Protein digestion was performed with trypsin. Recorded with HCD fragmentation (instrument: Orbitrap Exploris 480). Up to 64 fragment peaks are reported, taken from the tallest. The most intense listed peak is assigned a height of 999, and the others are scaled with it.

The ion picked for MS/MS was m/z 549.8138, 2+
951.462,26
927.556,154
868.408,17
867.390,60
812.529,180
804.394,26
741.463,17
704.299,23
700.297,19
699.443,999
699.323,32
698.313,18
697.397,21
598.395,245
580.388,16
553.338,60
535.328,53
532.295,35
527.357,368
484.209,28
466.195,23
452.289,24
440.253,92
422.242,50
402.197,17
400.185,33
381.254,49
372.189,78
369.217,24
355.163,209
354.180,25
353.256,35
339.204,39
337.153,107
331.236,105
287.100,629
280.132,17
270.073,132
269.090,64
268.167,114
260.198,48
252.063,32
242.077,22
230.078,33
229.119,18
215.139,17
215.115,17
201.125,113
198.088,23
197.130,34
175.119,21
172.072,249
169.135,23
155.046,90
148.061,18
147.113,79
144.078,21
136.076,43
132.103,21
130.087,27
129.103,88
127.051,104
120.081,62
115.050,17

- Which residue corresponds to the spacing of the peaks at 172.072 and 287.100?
  A residue mass of 115.027, that of aspartate (D), matches the observed gap of 115.028.

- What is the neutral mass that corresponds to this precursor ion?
  Taking the proton mass 1.00728 off the m/z and then multiplying by 2 gives 1097.613 Da.

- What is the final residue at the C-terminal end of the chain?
  Lysine, written K.

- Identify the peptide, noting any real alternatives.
  GNDITAPVAIK [0.99]

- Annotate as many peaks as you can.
  - y7, 699.443
- b3, 287.100
- y5, 527.357
- b2, 172.072
- y6, 598.395
- y8, 812.529
- y9, 927.556
- b3-NH3, 270.073
- int. APV, 268.167
- int. DI-CO, 201.125
- y3, 331.236
- b2-NH3, 155.046
- y1-H2O, 129.103
- y1, 147.113
- a4, 372.189
- b3-H2O, 269.090
- int. PVAI, 381.254
- y2, 260.198
- int. APVA, 339.204
- int. PV, 197.130
- b4, 400.185
- int. ND, 230.078
- b5-NH3, 484.209
- y1-NH3, 130.087
- int. TAPV, 369.217
- int. PV-CO, 169.135
- a2, 144.078
- int. DI, 229.119
- int. IT, 215.139

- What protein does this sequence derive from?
  3-isopropylmalate dehydratase large subunit (leuC, A0A6N7INW7, Desulfofundulus thermobenzoicus), residues 34 to 44 (other genes whose proteins hold it: 1).

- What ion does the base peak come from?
  Peak at m/z 699.443, assigned y7: the last 7 residues (TAPVAIK), charge 1+.